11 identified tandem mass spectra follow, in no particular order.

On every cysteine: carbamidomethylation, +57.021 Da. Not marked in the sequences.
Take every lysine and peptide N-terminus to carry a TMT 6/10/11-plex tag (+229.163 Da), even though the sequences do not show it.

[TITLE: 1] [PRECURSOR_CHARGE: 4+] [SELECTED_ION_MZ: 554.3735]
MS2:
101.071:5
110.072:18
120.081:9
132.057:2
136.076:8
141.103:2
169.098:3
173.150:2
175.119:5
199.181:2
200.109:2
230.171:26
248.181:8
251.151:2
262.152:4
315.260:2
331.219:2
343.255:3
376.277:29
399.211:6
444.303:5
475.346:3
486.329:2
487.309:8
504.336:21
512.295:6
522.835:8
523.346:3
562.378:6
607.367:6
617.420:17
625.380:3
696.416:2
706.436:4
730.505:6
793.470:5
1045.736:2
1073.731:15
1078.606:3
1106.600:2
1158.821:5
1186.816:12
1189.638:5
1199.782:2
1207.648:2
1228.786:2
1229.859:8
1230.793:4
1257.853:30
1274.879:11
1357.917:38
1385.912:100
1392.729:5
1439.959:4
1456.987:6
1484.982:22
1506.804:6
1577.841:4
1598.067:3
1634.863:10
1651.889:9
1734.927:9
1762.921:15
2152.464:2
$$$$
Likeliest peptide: KKELAQVLLQK
Match confidence: 0.99
Other contenders: nothing close
Calculated monoisotopic mass: 2213.4646 Da; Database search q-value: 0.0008
Fragment matches: {"imm Q": 101.071, "whole tag": 230.171, "y1": 376.277, "y2-NH3": 487.309, "y2": 504.336, "y3": 617.420, "y4": 730.505, "a3": 1045.736, "b3": 1073.731, "a4": 1158.821, "b4": 1186.816, "a5": 1229.859, "b5": 1257.853, "a6": 1357.917, "b6": 1385.912, "a7": 1456.987, "b7": 1484.982, "b8": 1598.067}

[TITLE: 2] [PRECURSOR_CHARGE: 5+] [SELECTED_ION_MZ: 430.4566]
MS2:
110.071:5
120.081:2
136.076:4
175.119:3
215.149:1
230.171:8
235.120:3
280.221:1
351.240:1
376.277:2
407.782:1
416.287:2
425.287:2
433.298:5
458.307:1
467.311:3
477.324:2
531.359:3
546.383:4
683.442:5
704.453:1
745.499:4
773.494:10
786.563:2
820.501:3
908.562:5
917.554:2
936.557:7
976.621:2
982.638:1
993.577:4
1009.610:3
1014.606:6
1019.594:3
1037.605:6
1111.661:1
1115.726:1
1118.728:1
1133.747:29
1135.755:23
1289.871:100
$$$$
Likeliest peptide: EGKYTPPPHHIGK
Match confidence: 0.99
Other contenders: nothing close
Calculated monoisotopic mass: 2147.2460 Da; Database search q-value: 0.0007
Fragment matches: {"imm H": 110.071, "imm Y": 136.076, "whole tag": 230.171, "y1": 376.277, "y2": 433.298, "y3": 546.383, "y4": 683.442, "a3": 745.499, "b3": 773.494, "y5": 820.501, "a4": 908.562, "y6": 917.554, "b4": 936.557, "a5": 1009.610, "y7": 1014.606, "b5-H2O": 1019.594, "b5": 1037.605, "y8": 1111.661}

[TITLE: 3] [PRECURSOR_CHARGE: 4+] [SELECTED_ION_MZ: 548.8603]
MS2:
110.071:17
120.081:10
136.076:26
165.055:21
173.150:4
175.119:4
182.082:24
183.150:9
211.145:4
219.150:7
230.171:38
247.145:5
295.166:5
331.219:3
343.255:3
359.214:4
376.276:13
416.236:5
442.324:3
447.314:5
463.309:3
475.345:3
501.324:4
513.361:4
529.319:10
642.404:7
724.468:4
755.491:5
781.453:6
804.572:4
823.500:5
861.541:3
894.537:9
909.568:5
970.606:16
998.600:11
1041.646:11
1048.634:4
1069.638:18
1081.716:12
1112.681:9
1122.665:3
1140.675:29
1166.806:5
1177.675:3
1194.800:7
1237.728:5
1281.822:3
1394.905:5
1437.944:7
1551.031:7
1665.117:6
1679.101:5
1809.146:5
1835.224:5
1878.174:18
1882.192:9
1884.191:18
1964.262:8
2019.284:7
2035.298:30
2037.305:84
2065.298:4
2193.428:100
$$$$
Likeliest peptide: EGIILFKEKAK
Match confidence: 0.90
Other contenders: nothing close
Calculated monoisotopic mass: 2191.4116 Da; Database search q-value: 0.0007
Fragment matches: {"imm F": 120.081, "whole tag": 230.171, "a1": 331.219, "b1": 359.214, "y1": 376.276, "b2": 416.236, "y2": 447.314, "a3": 501.324, "b3": 529.319, "b4": 642.404, "b5": 755.491, "y3": 804.572, "y6": 1437.944, "y7": 1551.031}

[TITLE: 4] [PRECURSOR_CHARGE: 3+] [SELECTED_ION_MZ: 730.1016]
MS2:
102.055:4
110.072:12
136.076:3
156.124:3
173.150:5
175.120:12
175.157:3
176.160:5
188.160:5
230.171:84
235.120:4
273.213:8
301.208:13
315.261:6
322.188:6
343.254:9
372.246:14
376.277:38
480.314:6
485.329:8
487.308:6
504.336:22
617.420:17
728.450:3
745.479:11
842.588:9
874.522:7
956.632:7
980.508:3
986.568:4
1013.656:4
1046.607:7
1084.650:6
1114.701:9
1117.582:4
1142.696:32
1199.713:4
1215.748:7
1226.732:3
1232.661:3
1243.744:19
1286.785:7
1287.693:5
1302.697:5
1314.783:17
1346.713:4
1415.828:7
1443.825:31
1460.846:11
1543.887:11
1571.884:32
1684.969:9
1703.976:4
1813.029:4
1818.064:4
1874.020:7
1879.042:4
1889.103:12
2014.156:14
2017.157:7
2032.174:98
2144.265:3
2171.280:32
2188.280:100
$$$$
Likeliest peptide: AALKNGETAEQLQK
Match confidence: 0.99
Other contenders: nothing close
Calculated monoisotopic mass: 2187.2832 Da; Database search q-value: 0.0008
Fragment matches: {"imm E": 102.055, "whole tag": 230.171, "a1": 273.213, "b1": 301.208, "b2": 372.246, "y1": 376.277, "b3": 485.329, "y2-NH3": 487.308, "y2": 504.336, "y3": 617.420, "y4-NH3": 728.450, "y4": 745.479, "b4": 842.588, "y5": 874.522, "b5": 956.632, "b6": 1013.656, "y7": 1046.607, "a7": 1114.701, "b7": 1142.696, "a8": 1215.748, "y9": 1232.661, "b8": 1243.744, "a9": 1286.785, "b9": 1314.783, "y10": 1346.713, "a10": 1415.828, "b10": 1443.825, "a11": 1543.887, "b11": 1571.884, "b12": 1684.969, "y11": 1703.976, "b13": 1813.029}

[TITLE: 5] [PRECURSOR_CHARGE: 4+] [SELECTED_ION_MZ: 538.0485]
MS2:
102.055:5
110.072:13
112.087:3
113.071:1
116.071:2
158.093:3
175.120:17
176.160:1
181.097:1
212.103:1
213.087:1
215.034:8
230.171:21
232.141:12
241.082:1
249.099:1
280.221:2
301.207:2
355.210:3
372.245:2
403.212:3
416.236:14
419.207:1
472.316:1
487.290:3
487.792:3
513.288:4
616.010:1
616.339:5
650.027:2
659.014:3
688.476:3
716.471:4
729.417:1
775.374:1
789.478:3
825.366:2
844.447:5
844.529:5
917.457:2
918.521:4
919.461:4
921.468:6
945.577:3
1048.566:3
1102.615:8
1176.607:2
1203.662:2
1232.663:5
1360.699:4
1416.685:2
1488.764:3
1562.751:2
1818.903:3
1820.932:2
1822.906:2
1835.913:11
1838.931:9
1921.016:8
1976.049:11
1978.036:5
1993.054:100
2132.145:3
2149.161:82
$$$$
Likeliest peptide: KEQEEEEQKER
Match confidence: 0.99
Other contenders: nothing close
Calculated monoisotopic mass: 2148.1631 Da; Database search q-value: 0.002
Fragment matches: {"imm E": 102.055, "imm R-NH3": 112.087, "y1-NH3": 158.093, "y1": 175.120, "whole tag": 230.171, "b4^2": 487.290, "b4^2+i": 487.792, "b9^3": 616.010, "a2": 688.476, "b2": 716.471, "y4": 789.478, "b3": 844.529, "y5": 918.521, "b5": 1102.615, "y7": 1176.607, "b7": 1360.699, "y9-NH3": 1416.685, "b8": 1488.764, "y10": 1562.751, "precursor": 2149.161}

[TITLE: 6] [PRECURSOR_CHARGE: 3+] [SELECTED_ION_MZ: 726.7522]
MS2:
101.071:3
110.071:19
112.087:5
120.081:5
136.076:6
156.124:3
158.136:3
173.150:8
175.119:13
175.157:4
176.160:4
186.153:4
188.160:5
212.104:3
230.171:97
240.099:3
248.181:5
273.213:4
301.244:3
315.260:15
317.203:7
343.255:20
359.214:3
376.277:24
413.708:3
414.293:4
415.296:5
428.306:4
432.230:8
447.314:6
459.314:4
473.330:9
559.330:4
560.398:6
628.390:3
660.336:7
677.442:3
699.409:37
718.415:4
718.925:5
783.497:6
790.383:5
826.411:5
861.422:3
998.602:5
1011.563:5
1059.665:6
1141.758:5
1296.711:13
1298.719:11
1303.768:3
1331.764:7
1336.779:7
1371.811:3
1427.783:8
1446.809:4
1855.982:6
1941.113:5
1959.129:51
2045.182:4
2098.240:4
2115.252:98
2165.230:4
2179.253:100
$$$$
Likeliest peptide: SNTEEALKGGPLM[+15.9949]K
Match confidence: 0.90
Other contenders: nothing close
Calculated monoisotopic mass: 2177.2334 Da; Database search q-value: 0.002
Fragment matches: {"whole tag": 230.171, "b1": 317.203, "y1": 376.277, "y2-CH4SO": 459.314, "y6-CH4SO": 783.497, "b5": 790.383, "b6": 861.422, "a8": 1303.768, "b8": 1331.764, "b10-H2O": 1427.783}

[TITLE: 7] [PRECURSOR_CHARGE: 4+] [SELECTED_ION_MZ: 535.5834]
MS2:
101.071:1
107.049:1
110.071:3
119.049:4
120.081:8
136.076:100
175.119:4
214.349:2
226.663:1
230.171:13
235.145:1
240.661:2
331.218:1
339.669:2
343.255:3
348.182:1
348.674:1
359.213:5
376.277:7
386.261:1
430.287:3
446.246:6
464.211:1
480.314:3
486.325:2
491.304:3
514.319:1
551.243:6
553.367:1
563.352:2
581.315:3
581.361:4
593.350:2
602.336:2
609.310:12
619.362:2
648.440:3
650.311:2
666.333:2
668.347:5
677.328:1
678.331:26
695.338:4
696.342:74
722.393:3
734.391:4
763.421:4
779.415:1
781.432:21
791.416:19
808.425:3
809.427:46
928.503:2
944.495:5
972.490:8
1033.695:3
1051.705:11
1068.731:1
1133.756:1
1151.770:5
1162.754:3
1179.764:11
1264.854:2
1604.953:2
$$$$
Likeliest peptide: LHTIKQIIDQDK
Match confidence: 0.90
Other contenders: nothing close
Calculated monoisotopic mass: 2138.3032 Da; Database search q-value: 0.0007
Fragment matches: {"imm Q": 101.071, "imm H": 110.071, "whole tag": 230.171, "b2^2": 240.661, "b1": 343.255, "y1": 376.277, "b2": 480.314, "y2": 491.304, "a3": 553.367, "b3-H2O": 563.352, "b3": 581.361, "y3-NH3": 602.336, "y3": 619.362, "y4": 734.391, "b5-H2O": 1033.695, "b5": 1051.705, "a6": 1151.770, "b6": 1179.764}

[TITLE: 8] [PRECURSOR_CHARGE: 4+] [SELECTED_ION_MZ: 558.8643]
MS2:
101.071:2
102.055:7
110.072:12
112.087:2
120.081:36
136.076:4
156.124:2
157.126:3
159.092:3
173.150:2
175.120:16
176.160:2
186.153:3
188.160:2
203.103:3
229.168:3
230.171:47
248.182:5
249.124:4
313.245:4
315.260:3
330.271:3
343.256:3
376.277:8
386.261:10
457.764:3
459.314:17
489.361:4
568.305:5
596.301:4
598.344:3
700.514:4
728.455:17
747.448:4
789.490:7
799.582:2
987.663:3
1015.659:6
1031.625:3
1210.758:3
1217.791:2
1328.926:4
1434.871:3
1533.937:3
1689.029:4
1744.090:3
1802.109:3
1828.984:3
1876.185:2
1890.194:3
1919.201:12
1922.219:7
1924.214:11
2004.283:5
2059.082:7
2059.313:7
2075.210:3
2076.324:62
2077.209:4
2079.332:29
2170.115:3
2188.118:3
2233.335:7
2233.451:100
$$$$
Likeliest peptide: LKVSELKEELK
Match confidence: 0.90
Other contenders: nothing close
Calculated monoisotopic mass: 2231.4276 Da; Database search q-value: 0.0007
Fragment matches: {"imm E": 102.055, "whole tag": 230.171, "a1": 315.260, "b1": 343.256, "y1": 376.277, "y2": 489.361, "b2": 700.514, "y4": 747.448, "b3": 799.582, "a5": 987.663, "b5": 1015.659, "y6": 1217.791, "b9": 1744.090, "y10": 1890.194}

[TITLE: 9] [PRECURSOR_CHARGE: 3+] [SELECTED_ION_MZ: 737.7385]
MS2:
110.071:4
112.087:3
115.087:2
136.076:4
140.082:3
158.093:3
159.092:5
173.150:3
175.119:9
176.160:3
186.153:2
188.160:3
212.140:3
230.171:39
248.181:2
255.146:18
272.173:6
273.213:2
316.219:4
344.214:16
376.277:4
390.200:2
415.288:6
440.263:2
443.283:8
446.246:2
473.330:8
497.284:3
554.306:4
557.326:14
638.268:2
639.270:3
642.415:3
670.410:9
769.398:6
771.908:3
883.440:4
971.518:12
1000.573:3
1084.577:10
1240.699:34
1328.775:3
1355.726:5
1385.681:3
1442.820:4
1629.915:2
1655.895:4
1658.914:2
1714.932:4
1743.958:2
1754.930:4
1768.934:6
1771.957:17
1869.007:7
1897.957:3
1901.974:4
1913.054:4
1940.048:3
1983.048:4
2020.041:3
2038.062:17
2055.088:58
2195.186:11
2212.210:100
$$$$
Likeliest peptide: NVNLWDKNSQGGPAPR
Match confidence: 0.99
Other contenders: nothing close
Calculated monoisotopic mass: 2210.1962 Da; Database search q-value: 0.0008
Fragment matches: {"imm R-NH3": 112.087, "y1-NH3": 158.093, "imm W": 159.092, "y1": 175.119, "whole tag": 230.171, "y2-NH3": 255.146, "y2": 272.173, "a1": 316.219, "b1": 344.214, "a2": 415.288, "y4": 440.263, "b2": 443.283, "y5": 497.284, "y6": 554.306, "b3": 557.326, "a4": 642.415, "b4": 670.410, "y8": 769.398, "y9": 883.440, "b6": 971.518, "y10": 1240.699, "b7": 1328.775, "y11": 1355.726, "b8": 1442.820, "b11": 1714.932, "a12": 1743.958, "b12-NH3": 1754.930, "y14": 1768.934, "b12": 1771.957, "b13": 1869.007, "b14": 1940.048}

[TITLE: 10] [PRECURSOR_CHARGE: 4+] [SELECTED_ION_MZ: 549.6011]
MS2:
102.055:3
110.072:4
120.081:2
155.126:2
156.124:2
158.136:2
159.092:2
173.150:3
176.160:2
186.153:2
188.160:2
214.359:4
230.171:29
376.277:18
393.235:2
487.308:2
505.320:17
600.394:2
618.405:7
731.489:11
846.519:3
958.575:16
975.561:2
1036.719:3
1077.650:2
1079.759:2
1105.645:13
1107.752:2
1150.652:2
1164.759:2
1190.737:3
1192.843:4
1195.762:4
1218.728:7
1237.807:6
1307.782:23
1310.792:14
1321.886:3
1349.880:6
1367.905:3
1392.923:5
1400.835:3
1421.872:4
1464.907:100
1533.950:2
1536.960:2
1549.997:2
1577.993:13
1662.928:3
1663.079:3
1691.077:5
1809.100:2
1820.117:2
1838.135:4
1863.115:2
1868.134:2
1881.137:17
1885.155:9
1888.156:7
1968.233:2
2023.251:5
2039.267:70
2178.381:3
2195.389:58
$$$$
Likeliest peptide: YKKLEDLLEK
Match confidence: 0.99
Other contenders: nothing close
Calculated monoisotopic mass: 2194.3748 Da; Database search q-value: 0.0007
Fragment matches: {"imm E": 102.055, "whole tag": 230.171, "y1": 376.277, "b1": 393.235, "y2-H2O": 487.308, "y2": 505.320, "y3-H2O": 600.394, "y3": 618.405, "y4": 731.489, "y5": 846.519, "y6": 975.561, "a3": 1079.759, "b3": 1107.752, "a5": 1321.886, "b5": 1349.880, "b6": 1464.907, "a7": 1549.997, "b7": 1577.993, "a8": 1663.079, "b8": 1691.077, "b9": 1820.117, "precursor": 2195.389}

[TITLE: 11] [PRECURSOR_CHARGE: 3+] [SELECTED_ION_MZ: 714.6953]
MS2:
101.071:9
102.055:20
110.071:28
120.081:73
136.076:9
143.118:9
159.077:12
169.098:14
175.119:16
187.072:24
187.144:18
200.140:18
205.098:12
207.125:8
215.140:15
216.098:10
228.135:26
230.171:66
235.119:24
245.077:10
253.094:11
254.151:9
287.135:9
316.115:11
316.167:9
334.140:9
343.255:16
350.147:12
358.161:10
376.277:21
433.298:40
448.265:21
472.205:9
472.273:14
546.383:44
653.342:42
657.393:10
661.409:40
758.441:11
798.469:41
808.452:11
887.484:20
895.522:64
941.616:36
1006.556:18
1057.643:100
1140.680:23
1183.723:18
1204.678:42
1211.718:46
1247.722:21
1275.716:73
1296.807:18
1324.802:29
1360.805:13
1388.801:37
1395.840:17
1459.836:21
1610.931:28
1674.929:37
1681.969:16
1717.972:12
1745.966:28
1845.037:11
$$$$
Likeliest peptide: LQWTEVDSDSVPAFYR
Match confidence: 0.90
Other contenders: nothing close
Calculated monoisotopic mass: 2141.0632 Da; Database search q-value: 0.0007
Fragment matches: {"imm Q": 101.071, "imm E": 102.055, "imm F": 120.081, "imm Y": 136.076, "y1": 175.119, "whole tag": 230.171, "b1": 343.255, "y5": 653.342, "b3": 657.393, "b4": 758.441, "b5": 887.484}

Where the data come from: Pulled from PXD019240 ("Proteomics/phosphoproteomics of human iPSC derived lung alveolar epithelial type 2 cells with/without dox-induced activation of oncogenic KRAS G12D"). Sampled organism(s): Homo sapiens. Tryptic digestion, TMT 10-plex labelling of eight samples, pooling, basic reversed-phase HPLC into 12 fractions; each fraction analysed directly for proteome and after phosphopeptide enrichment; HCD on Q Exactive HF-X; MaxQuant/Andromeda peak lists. Digestion was done with trypsin. Data were collected on Q Exactive HF-X. Where isotope peaks gave a fragment's charge, it was converted to its singly charged m/z.